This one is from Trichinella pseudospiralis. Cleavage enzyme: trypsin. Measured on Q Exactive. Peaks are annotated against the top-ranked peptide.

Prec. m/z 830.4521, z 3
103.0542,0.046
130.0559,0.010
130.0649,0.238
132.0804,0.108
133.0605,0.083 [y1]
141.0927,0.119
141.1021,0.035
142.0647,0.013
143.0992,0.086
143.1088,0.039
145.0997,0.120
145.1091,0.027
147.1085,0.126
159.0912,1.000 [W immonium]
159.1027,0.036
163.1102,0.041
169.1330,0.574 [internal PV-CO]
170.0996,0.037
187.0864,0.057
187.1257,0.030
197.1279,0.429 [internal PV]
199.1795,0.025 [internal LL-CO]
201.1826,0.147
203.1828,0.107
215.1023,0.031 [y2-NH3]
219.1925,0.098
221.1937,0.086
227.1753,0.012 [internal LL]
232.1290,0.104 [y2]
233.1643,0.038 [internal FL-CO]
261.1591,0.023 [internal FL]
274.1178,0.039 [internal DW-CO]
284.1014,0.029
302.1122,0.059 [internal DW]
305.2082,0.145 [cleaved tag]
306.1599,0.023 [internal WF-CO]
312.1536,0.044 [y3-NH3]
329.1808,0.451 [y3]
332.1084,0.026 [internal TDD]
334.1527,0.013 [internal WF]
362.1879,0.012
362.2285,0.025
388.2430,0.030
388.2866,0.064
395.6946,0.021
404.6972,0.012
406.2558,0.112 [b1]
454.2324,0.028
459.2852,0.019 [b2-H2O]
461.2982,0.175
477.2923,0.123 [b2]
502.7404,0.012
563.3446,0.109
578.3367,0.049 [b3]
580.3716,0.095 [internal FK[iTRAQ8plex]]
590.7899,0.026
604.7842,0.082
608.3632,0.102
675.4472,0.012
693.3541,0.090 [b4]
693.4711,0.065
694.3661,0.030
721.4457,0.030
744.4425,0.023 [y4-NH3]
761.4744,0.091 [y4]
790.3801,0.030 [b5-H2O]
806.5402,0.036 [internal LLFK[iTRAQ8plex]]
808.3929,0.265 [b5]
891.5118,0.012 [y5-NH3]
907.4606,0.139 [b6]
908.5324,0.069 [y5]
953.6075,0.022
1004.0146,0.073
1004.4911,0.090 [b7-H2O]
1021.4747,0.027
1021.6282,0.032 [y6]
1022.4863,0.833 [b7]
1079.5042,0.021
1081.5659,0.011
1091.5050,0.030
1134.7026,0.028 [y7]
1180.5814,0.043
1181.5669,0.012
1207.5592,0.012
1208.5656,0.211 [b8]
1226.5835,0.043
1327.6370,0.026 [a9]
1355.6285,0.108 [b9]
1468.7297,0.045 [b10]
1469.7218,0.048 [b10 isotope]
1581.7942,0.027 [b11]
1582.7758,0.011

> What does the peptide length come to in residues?
The peptide has 16 residues.

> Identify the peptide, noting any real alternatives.
  [iTRAQ8plex]-TATDDVDWFLLFK[iTRAQ8plex]PVN	firm, 99%

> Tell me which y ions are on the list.
y1, y2, y3, y4, y5, y6 and y7.